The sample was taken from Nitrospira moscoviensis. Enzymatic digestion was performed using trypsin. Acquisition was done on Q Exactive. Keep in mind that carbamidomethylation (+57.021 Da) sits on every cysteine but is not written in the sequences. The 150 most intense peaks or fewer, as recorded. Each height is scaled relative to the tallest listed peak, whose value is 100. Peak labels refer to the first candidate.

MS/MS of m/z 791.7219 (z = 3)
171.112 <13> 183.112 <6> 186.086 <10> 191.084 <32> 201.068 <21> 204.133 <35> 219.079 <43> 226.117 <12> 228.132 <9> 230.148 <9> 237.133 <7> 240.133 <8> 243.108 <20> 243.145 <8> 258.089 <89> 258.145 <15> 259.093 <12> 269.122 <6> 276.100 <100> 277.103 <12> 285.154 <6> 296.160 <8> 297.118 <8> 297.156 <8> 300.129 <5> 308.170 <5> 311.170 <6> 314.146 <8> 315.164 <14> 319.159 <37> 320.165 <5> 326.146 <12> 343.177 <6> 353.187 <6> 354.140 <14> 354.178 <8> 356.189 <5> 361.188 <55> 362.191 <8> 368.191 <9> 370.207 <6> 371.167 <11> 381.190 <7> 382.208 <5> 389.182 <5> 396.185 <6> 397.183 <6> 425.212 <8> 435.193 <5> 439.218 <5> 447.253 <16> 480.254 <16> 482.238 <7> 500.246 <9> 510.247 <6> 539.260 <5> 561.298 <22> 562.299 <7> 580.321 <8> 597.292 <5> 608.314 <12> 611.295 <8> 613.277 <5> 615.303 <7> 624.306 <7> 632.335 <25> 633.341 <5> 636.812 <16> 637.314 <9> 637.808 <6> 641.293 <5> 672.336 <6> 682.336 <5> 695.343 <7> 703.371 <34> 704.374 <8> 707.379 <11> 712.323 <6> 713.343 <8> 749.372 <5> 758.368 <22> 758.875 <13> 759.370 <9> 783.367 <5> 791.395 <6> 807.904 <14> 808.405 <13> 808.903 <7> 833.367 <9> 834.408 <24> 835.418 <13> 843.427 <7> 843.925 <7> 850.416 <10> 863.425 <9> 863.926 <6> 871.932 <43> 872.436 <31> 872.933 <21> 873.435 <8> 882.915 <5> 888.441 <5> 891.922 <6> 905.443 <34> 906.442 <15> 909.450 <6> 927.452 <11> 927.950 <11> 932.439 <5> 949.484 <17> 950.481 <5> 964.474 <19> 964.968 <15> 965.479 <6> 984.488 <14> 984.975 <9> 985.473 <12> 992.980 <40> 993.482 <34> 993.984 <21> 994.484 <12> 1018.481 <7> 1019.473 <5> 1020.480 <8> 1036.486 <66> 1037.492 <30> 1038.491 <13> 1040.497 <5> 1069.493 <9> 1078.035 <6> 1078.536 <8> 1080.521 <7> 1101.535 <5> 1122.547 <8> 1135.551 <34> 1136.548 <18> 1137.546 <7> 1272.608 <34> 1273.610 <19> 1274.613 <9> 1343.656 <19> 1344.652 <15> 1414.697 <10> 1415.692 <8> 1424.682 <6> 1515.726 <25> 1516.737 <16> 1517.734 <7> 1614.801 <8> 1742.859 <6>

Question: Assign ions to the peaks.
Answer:
  204.133 y2 +GK
  319.159 y3 +D
  447.253 y4 +K
  561.298 y5 +N
  632.335 y6 +A
  703.371 y7 +A
  834.408 y8 +M
  905.443 y9 +A
  1036.486 y10 +M
  1135.551 y11 +V
  1272.608 y12 +H
  636.812 y12 2+
  1343.656 y13 +A
  672.336 y13 2+
  1414.697 y14 +A
  1515.726 y15 +T
  758.368 y15 2+
  1614.801 y16 +V
  807.904 y16 2+
  843.427 y17 2+ +A
  1742.859 y18 +G
  871.932 y18 2+
  964.474 y20 2+ +GQ
  992.980 y21 2+ +G
  1078.035 y23 2+ +GL
  219.079 b2 +MS
  276.100 b3 +G
  389.182 b4 +L
  1101.535 b13
  615.303 y6-NH3
  1018.481 y10-H2O
  749.372 y15-H2O 2+
  863.425 y18-NH3 2+
  927.452 y19-NH3 2+
  201.068 b2-H2O
  258.089 b3-H2O
  371.167 b4-H2O
  613.277 b7-H2O
  191.084 a2
  361.188 a4
  171.112 GL internal
  186.086 GQ internal
  228.132 GLG internal
  237.133 HV internal
  240.133 SGL-H2O internal
  243.108 GGQ internal
  243.145 NK internal
  258.145 SGL internal
  285.154 GLGG internal
  300.129 GGQG internal
  308.170 AHV internal
  314.146 GQGA internal
  315.164 SGLG internal
  356.189 LGGQ internal
  259.093 b3-H2O isotope
  277.103 b3 isotope
  320.165 y3 isotope
  362.191 a4 isotope
  562.299 y5 isotope
  633.341 y6 isotope
  637.314 y12 2+ isotope
  704.374 y7 isotope
  758.875 y15 2+ isotope
  759.370 y15 2+ 2nd isotope
  808.405 y16 2+ isotope
  808.903 y16 2+ 2nd isotope
  835.418 y8 isotope
  843.925 y17 2+ isotope
  863.926 y18-NH3 2+ isotope
  872.436 y18 2+ isotope
  872.933 y18 2+ 2nd isotope
  873.435 y18 2+ 3rd isotope
  906.442 y9 isotope
  927.950 y19-NH3 2+ isotope
  964.968 y20 2+ isotope
  993.482 y21 2+ isotope
  993.984 y21 2+ 2nd isotope
  994.484 y21 2+ 3rd isotope
  1037.492 y10 isotope
  1038.491 y10 2nd isotope
  1078.536 y23 2+ isotope
  1136.548 y11 isotope
  1137.546 y11 2nd isotope
  1273.610 y12 isotope
  1274.613 y12 2nd isotope
  1344.652 y13 isotope
  1415.692 y14 isotope
  1516.737 y15 isotope
  1517.734 y15 2nd isotope

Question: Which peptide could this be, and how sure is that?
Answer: MSGLGGQGAVTAAHVMAMAANKDGK 0.90

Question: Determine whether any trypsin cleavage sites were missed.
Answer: Yes, 1; the enzyme did not cut after K22.